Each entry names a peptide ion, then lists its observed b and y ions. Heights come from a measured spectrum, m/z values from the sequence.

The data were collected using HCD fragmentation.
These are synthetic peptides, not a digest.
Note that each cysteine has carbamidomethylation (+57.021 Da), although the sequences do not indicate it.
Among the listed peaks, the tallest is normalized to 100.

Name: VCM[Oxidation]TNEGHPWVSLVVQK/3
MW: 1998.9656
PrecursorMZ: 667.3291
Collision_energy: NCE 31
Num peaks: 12
147.113 79 y1
260.106 83 b2
275.171 38 y2
374.240 41 y3
528.316 72 y9^2
673.424 32 y6
772.493 35 y7
797.423 50 y14^2
863.408 12 b15^2
870.941 100 y15^2
950.956 28 y16^2
1055.625 77 y9

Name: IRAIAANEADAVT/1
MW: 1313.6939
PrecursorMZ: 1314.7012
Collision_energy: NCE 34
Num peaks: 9
270.192 4 b2
341.230 3 b3
525.351 3 b5
710.431 4 b7
839.473 13 b8
910.510 4 b9
1025.537 100 b10
1096.575 9 b11
1195.643 13 b12

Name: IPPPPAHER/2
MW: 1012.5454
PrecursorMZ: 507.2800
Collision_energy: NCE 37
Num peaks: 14
175.119 6 y1
211.144 14 b2
304.162 1 y2
305.159 11 y5^2
308.197 1 b3
353.685 47 y6^2
402.212 39 y7^2
441.220 2 y3
450.738 19 y8^2
512.258 3 y4
609.310 30 y5
706.363 48 y6
803.416 100 y7
900.469 5 y8

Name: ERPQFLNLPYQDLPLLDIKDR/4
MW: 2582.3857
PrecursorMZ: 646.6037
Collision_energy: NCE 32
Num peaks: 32
175.119 15 y1
266.166 7 y4^2
286.151 8 b2
290.146 5 y2
329.669 7 b5^2
380.222 4 y6^2
386.211 16 b6^2
418.241 8 y3
443.233 24 b7^2
485.290 28 y8^2
499.775 30 b8^2
511.262 16 b4
529.291 46 y13^3
531.325 16 y4
541.832 10 y9^2
566.986 5 y14^3
599.346 10 y10^2
646.352 84 y5
658.331 41 b5
663.375 22 y11^2
744.906 23 y12^2
759.436 14 y6
771.415 20 b6
793.433 92 y13^2
849.975 5 y14^2
872.520 10 y7
885.458 100 b7
969.573 91 y8
998.542 35 b8
1082.657 15 y9
1197.684 19 y10
1325.742 9 y11

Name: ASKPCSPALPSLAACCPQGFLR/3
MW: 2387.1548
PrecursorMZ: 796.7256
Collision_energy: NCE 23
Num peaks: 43
175.119 15 y1
288.203 17 y2
359.206 17 y6^2
435.271 6 y3
439.221 9 y7^2
456.734 8 b9^2
492.293 19 y4
505.260 5 b10^2
519.236 27 y8^2
548.776 11 b11^2
554.755 20 y9^2
590.273 14 y10^2
605.318 18 b12^2
631.287 10 b6
640.837 49 b13^2
646.816 9 y11^2
676.356 26 b14^2
717.404 100 y6
728.340 3 b7
738.858 83 y13^2
756.371 15 b15^2
795.400 7 y14^2
799.377 15 b8
836.386 16 b16^2
877.435 69 y7
879.445 10 y16^2
912.461 78 b9
948.942 7 b18^2
977.453 7 b19^2
1037.466 96 y8
1050.987 8 b20^2
1051.503 8 y19^2
1096.546 12 b11
1107.529 7 b21^2
1108.503 83 y9
1179.540 53 y10
1209.630 11 b12
1280.667 15 b13
1292.624 6 y11
1351.704 16 b14
1379.656 8 y12
1476.709 10 y13
1671.765 4 b16

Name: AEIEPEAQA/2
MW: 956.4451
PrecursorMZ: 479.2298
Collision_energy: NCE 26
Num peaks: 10
201.087 100 b2
218.114 6 y2
289.151 3 y3
314.171 10 b3
443.214 16 b4
515.246 21 y5
540.266 4 b5
644.289 2 y6
669.309 15 b6
757.373 2 y7